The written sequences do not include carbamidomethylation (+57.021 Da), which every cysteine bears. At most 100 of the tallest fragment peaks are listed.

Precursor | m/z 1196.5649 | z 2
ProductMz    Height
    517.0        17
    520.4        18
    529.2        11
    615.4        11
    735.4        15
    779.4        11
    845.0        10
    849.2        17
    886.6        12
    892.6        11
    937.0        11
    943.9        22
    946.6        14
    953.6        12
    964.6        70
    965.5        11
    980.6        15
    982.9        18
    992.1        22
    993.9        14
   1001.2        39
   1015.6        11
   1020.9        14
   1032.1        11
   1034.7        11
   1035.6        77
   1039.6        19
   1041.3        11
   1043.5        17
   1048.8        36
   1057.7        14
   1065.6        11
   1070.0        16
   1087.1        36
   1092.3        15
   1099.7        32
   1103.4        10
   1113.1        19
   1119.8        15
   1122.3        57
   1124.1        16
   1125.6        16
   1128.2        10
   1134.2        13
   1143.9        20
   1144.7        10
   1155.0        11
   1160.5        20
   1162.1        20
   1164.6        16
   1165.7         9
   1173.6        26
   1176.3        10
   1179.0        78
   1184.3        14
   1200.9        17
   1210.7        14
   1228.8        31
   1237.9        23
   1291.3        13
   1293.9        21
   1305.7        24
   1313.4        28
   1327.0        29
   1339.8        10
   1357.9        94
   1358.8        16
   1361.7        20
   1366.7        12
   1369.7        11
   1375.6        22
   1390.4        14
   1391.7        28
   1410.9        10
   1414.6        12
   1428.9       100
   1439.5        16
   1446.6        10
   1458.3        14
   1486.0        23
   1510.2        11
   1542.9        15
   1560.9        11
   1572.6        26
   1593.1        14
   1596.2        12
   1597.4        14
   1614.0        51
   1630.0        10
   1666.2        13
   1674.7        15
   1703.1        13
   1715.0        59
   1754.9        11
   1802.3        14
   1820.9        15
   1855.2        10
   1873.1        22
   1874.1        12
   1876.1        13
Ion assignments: b12 (1428.9) | b11 (1357.9) | y11 (1035.6) | y10 (964.6) | b16 (1715.0) | b21++ (1122.3) | b15 (1614.0) | b19++ (1001.2) | b9 (1099.7) | b10 (1228.8) | b13 (1486.0) | b18 (1873.1) | y13 (1293.9) | y4 (520.4) | a10 (1200.9) | b11 isotope (1358.8) | y12 (1164.6) | b14 (1542.9) | b10-H2O (1210.7) | y10 isotope (965.5) | b12-H2O (1410.9) | b11-H2O (1339.8) | b18-H2O (1855.2) | y12 isotope (1165.7)
Top hit: ELEEISERLEEAGGATSAQIEM
Conf.: almost certain
Mods: none
Calculated monoisotopic mass: 2391.1111 Da
Precursor error: +1.7 ppm
Share of listed intensity explained: 40%
Cleavages seen: 11 of 21
Precursor neutral mass: 2391.115 Da

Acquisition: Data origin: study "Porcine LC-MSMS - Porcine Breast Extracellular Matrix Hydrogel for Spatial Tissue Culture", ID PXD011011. Sample organism: Sus scrofa domesticus. Recorded for this sample: material: decellularized breast fatty tissue extracellular matrix. Protease for the digest: trypsin. MS instrument: LTQ Orbitrap Elite. Expect fragment mass errors of up to 0.5 m/z.